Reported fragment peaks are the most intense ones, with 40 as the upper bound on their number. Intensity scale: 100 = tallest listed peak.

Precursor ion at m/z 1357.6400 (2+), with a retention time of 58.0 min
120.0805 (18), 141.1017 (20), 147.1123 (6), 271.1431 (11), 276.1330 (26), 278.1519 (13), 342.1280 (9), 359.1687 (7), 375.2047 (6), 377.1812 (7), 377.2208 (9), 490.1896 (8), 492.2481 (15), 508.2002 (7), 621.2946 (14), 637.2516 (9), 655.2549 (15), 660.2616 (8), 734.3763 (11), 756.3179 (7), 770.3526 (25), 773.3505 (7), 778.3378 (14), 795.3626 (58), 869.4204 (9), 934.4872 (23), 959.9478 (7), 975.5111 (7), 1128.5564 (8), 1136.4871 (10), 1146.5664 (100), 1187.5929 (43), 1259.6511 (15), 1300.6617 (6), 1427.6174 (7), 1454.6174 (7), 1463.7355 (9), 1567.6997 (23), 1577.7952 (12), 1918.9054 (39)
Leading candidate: (ac)-VFQTYDPEDNGFIPDSLLEDVMK (confidence 90%)
Mods: acetylation on the N-terminus; Elemental formula: C122H180N26O42S; Precursor mass error: +6.8 ppm; Intensity explained: 59%; Protein match: Ubiquitin carboxyl-terminal hydrolase MINDY-3 (MINDY3, Q9H8M7); Residues: 311-333; Residues whose order the peaks leave open: V1-D6, P7-D9, G11-F12, P14-D15, S16-L17
Peak assignments: 147.1123: y1, 278.1519: y2, 377.2208: y3, 492.2481: y4, 621.2946: y5, 734.3763: y6, 934.4872: y8, 1146.5664: y10, 1259.6511: y11, 1463.7355: y13, 1577.7952: y14, 1918.9054: y17, 959.9478: y17^2+, 1128.5564: y10-H2O, 271.1431: b2-H2O, 778.3378: b6-H2O, 276.1330: internal FQ, 342.1280: internal DPE, 359.1687: internal FQT-H2O, 377.1812: internal FQT, 508.2002: internal QTYD, 660.2616: internal PEDNGF, 120.0805: immonium F

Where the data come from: Sample: Homo sapiens. Enzyme used for proteolysis: trypsin. Dissociation method: HCD.